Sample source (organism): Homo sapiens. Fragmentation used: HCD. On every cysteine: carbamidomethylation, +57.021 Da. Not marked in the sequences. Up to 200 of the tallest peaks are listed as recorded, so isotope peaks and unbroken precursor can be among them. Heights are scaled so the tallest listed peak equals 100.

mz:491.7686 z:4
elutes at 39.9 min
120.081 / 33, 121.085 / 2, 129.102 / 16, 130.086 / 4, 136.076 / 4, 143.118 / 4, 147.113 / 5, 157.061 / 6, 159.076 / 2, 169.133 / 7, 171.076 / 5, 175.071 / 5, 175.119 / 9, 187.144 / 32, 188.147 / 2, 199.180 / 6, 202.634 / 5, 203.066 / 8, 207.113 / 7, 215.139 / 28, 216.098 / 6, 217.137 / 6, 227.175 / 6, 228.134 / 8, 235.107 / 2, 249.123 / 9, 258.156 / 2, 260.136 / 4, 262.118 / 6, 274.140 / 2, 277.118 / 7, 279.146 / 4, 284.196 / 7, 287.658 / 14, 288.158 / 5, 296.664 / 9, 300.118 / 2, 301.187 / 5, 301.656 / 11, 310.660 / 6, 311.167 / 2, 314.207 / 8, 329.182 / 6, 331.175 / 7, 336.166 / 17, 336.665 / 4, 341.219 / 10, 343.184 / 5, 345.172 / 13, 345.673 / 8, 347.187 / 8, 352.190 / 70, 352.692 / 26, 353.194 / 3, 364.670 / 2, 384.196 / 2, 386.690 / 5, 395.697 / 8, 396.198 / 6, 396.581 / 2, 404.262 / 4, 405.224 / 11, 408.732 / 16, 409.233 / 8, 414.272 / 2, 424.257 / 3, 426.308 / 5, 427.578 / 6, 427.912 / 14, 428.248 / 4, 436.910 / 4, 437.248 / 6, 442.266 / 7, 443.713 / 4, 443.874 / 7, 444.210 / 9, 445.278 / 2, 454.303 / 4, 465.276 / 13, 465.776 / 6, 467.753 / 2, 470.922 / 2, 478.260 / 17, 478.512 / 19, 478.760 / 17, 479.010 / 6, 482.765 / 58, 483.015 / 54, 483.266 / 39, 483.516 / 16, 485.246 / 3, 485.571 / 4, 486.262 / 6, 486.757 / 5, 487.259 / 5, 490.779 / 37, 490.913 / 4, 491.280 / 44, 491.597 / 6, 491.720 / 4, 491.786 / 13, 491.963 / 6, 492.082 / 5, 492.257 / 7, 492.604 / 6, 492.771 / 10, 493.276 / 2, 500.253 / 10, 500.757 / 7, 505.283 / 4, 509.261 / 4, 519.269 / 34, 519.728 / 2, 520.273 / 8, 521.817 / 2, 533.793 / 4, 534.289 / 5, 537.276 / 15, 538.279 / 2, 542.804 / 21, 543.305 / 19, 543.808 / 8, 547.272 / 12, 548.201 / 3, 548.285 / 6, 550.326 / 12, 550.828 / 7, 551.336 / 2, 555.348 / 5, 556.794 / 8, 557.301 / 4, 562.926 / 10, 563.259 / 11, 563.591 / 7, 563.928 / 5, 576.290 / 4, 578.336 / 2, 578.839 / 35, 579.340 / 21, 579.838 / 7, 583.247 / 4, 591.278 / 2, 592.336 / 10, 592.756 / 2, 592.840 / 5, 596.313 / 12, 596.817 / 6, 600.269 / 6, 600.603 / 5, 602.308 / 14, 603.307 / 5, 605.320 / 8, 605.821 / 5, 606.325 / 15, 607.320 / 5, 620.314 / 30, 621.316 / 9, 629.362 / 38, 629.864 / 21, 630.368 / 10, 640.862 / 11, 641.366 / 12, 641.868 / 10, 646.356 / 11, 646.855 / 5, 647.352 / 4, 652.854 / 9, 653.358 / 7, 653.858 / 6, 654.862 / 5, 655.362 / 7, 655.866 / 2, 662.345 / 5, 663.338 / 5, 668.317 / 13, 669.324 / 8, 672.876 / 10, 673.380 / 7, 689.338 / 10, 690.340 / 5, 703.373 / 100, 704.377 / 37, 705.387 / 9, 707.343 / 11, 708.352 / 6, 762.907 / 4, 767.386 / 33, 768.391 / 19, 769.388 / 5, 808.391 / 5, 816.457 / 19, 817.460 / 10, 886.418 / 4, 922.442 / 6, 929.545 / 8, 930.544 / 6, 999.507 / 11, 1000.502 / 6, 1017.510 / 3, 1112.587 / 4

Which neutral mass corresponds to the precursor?
The calculation (m/z − 1.00728) × 4 returns 1963.045 Da.

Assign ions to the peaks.
* 175.119 = y1 +R
* 404.262 = y3 +TK
* 202.634 = y3++
* 606.325 = y5 +SD
* 703.373 = y6 +P
* 352.190 = y6++
* 816.457 = y7 +L
* 408.732 = y7++
* 929.545 = y8 +L
* 465.276 = y8++
* 521.817 = y9++ +L
* 550.326 = y10++ +G
* 578.839 = y11++ +G
* 629.362 = y12++ +T
* 672.876 = y13++ +S
* 258.156 = b2 +RT
* 405.224 = b3 +F
* 519.269 = b4 +N
* 260.136 = b4++
* 620.314 = b5 +T
* 310.660 = b5++
* 707.343 = b6 +S
* 808.391 = b7 +T
* 922.442 = b9 +GG
* 343.184 = y6-H2O++
* 602.308 = b5-H2O
* 301.656 = b5-H2O++
* 689.338 = b6-H2O
* 345.172 = b6-H2O++
* 395.697 = b7-H2O++
* 1017.510 = b10-H2O
* 509.261 = b10-H2O++
* 159.076 = internal TG
* 175.071 = internal SD-CO
* 199.180 = internal LL-CO
* 203.066 = internal SD
* 216.098 = internal NT
* 227.175 = internal LL
* 228.134 = internal GGL
* 249.123 = internal TF
* 262.118 = internal FN
* 284.196 = internal GLL
* 300.118 = internal PSD
* 329.182 = internal TGGL
* 341.219 = internal GGLL
* 120.081 = imm F
* 121.085 = imm F isotope
* 345.673 = b6-H2O++ isotope
* 352.692 = y6++ isotope
* 353.194 = y6++ 2nd isotope
* 396.198 = b7-H2O++ isotope
* 409.233 = y7++ isotope
* 465.776 = y8++ isotope
* 520.273 = b4 isotope
* 550.828 = y10++ isotope
* 579.340 = y11++ isotope
* 579.838 = y11++ 2nd isotope
* 603.307 = b5-H2O isotope
* 621.316 = b5 isotope
* 629.864 = y12++ isotope
* 630.368 = y12++ 2nd isotope
* 673.380 = y13++ isotope
* 690.340 = b6-H2O isotope
* 704.377 = y6 isotope
* 705.387 = y6 2nd isotope
* 708.352 = b6 isotope
* 817.460 = y7 isotope
* 930.544 = y8 isotope

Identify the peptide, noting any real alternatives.
RTFNTSTGGLLLPSDTKR - secure, 99%

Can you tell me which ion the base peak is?
At m/z 703.373 the ion is y6, which denotes the last 6 residues (PSDTKR), charge 1+.

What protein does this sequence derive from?
X-ray repair cross-complementing protein 6 (XRCC6, P12956), residues 301 to 318.